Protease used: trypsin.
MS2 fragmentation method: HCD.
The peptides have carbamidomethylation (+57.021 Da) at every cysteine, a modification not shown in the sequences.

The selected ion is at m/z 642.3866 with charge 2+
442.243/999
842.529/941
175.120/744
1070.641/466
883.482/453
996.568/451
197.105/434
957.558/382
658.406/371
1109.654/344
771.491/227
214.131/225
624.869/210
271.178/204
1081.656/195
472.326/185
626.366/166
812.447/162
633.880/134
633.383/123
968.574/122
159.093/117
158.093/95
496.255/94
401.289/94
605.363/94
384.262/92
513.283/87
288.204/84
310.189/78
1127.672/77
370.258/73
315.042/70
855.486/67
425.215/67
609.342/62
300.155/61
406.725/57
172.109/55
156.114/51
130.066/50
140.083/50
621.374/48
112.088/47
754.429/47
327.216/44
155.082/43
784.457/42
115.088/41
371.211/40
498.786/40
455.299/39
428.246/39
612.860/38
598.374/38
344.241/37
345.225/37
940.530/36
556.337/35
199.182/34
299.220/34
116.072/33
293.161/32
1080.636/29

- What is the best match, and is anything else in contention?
  GRLDALWALLR (99%)

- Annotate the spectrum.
  112.088: immonium R-NH3 | 158.093: y1-NH3 | 159.093: immonium W | 175.120: y1 | 197.105: b2-NH3 | 214.131: b2 | 271.178: y2-NH3 | 288.204: y2 | 299.220: a3 | 300.155: LDA internal | 310.189: b3-NH3 | 327.216: b3 | 371.211: ALW internal | 384.262: y3-NH3 | 401.289: y3 | 406.725: b7++ | 425.215: b4-NH3 | 442.243: b4 | 455.299: y4-NH3 | 472.326: y4 | 496.255: b5-NH3 | 498.786: b9++ | 513.283: b5 | 598.374: a6 | 605.363: y10-NH3++ | 609.342: b6-NH3 | 626.366: b6 | 633.383: p-H2O++ | 633.880: p-H2O++ M+1 | 658.406: y5 | 771.491: y6 | 812.447: b7 | 842.529: y7 | 855.486: a8 | 883.482: b8 | 940.530: y8-NH3 | 957.558: y8 | 968.574: a9 | 996.568: b9 | 1070.641: y9 | 1081.656: a10 | 1109.654: b10

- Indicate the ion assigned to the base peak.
  The peak at m/z 442.243 is b4: the first 4 residues (GRLD), charge 1+.